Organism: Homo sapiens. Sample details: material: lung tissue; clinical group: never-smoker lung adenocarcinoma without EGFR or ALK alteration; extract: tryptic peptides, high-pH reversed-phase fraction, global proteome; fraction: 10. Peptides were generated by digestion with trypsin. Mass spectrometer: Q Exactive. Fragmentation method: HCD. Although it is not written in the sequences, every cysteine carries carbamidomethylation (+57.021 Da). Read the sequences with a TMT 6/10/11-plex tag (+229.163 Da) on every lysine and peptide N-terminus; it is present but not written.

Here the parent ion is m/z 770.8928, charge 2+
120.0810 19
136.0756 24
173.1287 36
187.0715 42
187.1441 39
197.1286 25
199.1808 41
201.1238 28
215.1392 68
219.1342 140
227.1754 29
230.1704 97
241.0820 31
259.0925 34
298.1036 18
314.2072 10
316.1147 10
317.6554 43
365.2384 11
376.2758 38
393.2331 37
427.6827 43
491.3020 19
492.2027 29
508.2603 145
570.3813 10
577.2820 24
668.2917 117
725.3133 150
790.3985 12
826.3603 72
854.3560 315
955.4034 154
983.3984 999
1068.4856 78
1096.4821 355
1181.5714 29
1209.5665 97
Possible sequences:
1) YDCGEEILITV	0.99
Molecular formula: C65[13C]4H110N13[15N]O23S | Calculated mass: 1539.7694 Da | Precursor error: +1.1 ppm | Share of listed intensity explained: 92% | Cleavages seen: 9 of 10 | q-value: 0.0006 | Neutral mass: 1539.771 Da | Peptide ends: one end was not made by the enzyme | Order not fixed by the main ion series: T10-V11
Assignments:
120.0810 19 none
136.0756 24 imm. Y
173.1287 36 none
187.0715 42 int. GE
187.1441 39 int. IT-CO
197.1286 25 int. IT-H2O
199.1808 41 int. IL-CO
201.1238 28 y2-H2O
215.1392 68 int. IT
219.1342 140 y2
227.1754 29 int. IL
230.1704 97 whole tag
241.0820 31 int. EE-H2O
259.0925 34 int. EE
298.1036 18 int. GEE-H2O
314.2072 10 y3-H2O
316.1147 10 int. GEE
317.6554 43 none
365.2384 11 a1
376.2758 38 none
393.2331 37 b1
427.6827 43 none
491.3020 19 none
492.2027 29 none
508.2603 145 b2
570.3813 10 none
577.2820 24 none
668.2917 117 b3
725.3133 150 b4
790.3985 12 none
826.3603 72 a5
854.3560 315 b5
955.4034 154 a6
983.3984 999 b6
1068.4856 78 a7
1096.4821 355 b7
1181.5714 29 a8
1209.5665 97 b8